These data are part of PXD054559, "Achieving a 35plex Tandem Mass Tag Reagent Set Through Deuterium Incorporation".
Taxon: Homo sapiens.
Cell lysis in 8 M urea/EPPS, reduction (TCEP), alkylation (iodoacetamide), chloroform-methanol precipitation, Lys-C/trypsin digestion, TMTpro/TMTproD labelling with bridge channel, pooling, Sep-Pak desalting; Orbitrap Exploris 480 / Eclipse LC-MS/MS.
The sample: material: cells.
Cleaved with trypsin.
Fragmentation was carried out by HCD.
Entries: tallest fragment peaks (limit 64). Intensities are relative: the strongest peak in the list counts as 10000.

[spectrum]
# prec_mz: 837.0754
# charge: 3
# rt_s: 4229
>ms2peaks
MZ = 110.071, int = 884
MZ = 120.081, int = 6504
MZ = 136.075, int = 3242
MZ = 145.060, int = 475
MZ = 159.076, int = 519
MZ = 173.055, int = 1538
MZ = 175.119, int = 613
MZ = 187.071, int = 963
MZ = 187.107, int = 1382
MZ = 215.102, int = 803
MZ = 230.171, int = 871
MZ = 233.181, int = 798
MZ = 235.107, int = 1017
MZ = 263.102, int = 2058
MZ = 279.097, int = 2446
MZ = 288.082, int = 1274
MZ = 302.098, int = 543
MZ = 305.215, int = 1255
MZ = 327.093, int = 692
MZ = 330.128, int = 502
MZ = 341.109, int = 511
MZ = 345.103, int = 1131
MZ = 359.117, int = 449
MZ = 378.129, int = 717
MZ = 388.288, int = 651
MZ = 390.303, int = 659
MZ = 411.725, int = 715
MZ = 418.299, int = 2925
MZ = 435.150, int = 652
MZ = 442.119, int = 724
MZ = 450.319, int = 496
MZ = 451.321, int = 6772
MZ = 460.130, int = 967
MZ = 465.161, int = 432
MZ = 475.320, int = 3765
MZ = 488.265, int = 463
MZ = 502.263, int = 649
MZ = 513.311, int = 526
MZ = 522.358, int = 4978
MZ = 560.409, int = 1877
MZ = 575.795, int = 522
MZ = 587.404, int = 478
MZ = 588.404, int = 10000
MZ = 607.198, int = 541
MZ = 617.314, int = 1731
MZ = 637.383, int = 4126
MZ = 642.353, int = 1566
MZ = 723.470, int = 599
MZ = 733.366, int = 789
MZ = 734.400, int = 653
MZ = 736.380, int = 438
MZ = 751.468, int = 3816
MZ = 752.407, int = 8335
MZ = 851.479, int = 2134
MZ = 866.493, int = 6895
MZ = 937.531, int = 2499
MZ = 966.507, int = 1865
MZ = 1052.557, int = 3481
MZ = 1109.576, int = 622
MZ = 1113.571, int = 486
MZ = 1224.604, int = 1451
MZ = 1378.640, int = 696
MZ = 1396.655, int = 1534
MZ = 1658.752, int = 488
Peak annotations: 120.081: imm F, 136.075: imm Y, 145.060: int(DG-CO), 159.076: int(DA-CO), 173.055: int(DG), 187.071: int(DA), 187.107: int(DV-CO), 215.102: int(DV), 235.107: int(DF-CO), 263.102: int(DF), 279.097: int(YD), 288.082: int(DGD), 302.098: int(DAD), 305.215: tag ion, 330.128: int(DVD), 345.103: int(DGDG), 359.117: int(DADG), 378.129: int(DFD), 390.303: a1, 418.299: b1, 435.150: int(DGDF), 451.321: y1, 465.161: int(YDAD), 475.320: b2, 522.358: y2, 560.409: a3, 588.404: b3, 637.383: y3, 723.470: a4, 734.400: y4-H2O, 751.468: b4, 752.407: y4, 851.479: y5, 866.493: b5, 937.531: b6, 966.507: y6, 1052.557: b7, 1109.576: b8, 1113.571: y7, 1224.604: b9, 1378.640: b11-H2O, 1396.655: b11, 1658.752: b13
Putative peptide: [TMTpro]-LGIYDADGDGDFDVDDAK[TMTpro] 99%
Mods: a TMTpro tag on the N-terminus and a TMTpro tag on K18; Formula: C97[13C]14H167N21[15N]4O40; Calculated monoisotopic mass: 2508.2153 Da; Error: -4.4 ppm; Intensity explained: 86%; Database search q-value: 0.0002; Protein's organism: Homo sapiens; Measured neutral mass: 2508.204 Da; Residues the ladder does not order: G10-D11